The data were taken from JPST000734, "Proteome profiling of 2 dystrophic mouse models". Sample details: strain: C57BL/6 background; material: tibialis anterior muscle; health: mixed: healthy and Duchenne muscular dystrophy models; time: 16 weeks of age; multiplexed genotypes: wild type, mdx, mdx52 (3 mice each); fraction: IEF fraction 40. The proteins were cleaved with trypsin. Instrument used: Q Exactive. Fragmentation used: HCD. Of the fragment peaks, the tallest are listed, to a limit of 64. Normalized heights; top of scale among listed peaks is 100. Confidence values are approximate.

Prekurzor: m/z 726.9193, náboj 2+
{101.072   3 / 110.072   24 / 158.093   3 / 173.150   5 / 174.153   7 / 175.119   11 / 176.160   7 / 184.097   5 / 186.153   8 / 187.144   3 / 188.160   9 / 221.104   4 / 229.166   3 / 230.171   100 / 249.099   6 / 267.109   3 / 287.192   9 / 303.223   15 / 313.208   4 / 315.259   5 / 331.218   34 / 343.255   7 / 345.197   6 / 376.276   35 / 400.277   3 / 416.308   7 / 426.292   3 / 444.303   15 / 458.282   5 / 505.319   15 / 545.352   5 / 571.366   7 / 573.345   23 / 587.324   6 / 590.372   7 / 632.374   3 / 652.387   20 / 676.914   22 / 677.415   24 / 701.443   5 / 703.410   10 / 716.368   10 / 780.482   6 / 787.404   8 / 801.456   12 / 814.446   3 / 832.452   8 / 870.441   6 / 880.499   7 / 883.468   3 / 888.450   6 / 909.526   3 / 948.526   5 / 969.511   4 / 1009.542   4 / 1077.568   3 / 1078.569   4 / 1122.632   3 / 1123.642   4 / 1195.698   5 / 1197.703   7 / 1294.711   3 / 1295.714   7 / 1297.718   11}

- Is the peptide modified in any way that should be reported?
  Yes, it is modified: a TMT 6/10/11-plex tag on the N-terminus, succinylation on K4 and a TMT 6/10/11-plex tag on K7.

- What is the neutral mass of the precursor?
  Neutral mass: 1451.824 Da; formula: (m/z − 1.00728) × 2.

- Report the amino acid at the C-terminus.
  K, lysine.

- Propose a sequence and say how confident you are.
  * [TMT6plex]-TIEK[Succinyl]FEK[TMT6plex], probability 90%

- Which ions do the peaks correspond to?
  {"y1": 376.276, "y2": 505.319, "y3": 652.387, "y4": 880.499, "y5": 1009.542, "y6": 1122.632, "b1": 331.218, "b2": 444.303, "b3": 573.345, "b4": 801.456, "b5": 948.526, "b6": 1077.568, "b2-H2O": 426.292, "a1": 303.223, "a2": 416.308, "a3": 545.352, "tag ion": 230.171, "b6 isotope": 1078.569, "y6 isotope": 1123.642}

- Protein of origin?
  Elongation factor 1-alpha 1 (Eef1a1, P10126), residues 38 to 44 (other genes whose proteins hold it: 1).

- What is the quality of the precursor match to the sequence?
  Since the calculated m/z is 726.9211, the error works out to -2.5 ppm.